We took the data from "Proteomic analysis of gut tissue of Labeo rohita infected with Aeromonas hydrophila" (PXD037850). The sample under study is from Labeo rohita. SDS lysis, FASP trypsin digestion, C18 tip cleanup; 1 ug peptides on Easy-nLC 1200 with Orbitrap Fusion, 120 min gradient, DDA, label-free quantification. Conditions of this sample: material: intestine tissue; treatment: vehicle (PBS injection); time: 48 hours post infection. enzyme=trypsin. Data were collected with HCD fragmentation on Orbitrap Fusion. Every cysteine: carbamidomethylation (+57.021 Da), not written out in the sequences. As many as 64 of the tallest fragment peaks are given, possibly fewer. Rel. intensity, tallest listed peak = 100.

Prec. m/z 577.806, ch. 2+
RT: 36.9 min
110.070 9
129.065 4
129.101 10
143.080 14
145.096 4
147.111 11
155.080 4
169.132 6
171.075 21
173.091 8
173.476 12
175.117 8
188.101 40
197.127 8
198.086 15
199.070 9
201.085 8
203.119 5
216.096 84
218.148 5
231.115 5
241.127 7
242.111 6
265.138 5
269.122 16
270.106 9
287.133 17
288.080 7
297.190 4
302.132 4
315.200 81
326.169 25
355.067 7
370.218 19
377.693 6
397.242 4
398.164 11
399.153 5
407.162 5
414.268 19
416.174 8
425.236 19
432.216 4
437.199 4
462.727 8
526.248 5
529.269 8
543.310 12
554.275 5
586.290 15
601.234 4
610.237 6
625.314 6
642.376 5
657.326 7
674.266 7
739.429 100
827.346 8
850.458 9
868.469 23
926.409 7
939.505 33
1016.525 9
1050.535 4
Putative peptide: NTAEPVEVPAK 99%
Theoretical neutral mass: 1153.5979 Da
Bonds covered: 9 of 10
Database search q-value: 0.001
Cleavage: one end was not made by the enzyme
Order taken from the database: N1-T2
Fragment assignments:
129.101 → y1-H2O
145.096 → TA-CO internal
147.111 → y1
155.080 → TA-H2O internal
169.132 → PV-CO internal
173.091 → TA internal
188.101 → a2
197.127 → PV internal
198.086 → b2-H2O
199.070 → b2-NH3
201.085 → AE internal
216.096 → b2
218.148 → y2
269.122 → b3-H2O
270.106 → b3-NH3
287.133 → b3
297.190 → y3-H2O
302.132 → TAE internal
315.200 → y3
326.169 → EPV internal
370.218 → y7++
397.242 → y4-NH3
398.164 → b4-H2O
414.268 → y4
416.174 → b4
425.236 → PVEV internal
543.310 → y5
642.376 → y6
739.429 → y7
850.458 → y8-H2O
868.469 → y8
939.505 → y9